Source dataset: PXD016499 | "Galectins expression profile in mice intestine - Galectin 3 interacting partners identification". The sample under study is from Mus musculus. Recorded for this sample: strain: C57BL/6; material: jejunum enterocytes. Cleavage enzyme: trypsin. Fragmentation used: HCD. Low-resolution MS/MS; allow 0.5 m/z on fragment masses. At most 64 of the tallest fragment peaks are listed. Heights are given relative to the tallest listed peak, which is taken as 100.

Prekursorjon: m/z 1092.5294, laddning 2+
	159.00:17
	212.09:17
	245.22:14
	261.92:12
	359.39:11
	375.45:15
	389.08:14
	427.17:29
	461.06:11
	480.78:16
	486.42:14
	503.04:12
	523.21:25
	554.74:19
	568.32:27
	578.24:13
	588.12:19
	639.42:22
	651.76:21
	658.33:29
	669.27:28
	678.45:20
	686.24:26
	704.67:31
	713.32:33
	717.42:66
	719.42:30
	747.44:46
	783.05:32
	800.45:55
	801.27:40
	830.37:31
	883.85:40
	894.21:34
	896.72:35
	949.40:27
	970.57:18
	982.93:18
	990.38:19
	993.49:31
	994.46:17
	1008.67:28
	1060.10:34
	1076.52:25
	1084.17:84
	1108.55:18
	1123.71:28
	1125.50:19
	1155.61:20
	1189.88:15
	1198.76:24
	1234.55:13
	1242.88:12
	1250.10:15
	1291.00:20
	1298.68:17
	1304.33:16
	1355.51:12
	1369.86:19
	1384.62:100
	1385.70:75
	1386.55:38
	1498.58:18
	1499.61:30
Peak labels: [(486.42, "b4"), (658.33, "a6"), (669.27, "b6-NH3"), (686.24, "b6"), (717.42, "y7"), (783.05, "b13 2+"), (800.45, "b7"), (830.37, "y8"), (993.49, "y9"), (994.46, "y9 isotope"), (1384.62, "y12"), (1385.70, "y12 isotope"), (1498.58, "y13")]
Call: KNQDSINPYMYLPFGSGPR
Confidence: 0.90
Theoretical neutral mass: 2183.0470 Da; Backbone bonds with an ion: 7 of 18; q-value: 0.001; Protein's organism: Mus musculus; Neutral mass: 2183.044 Da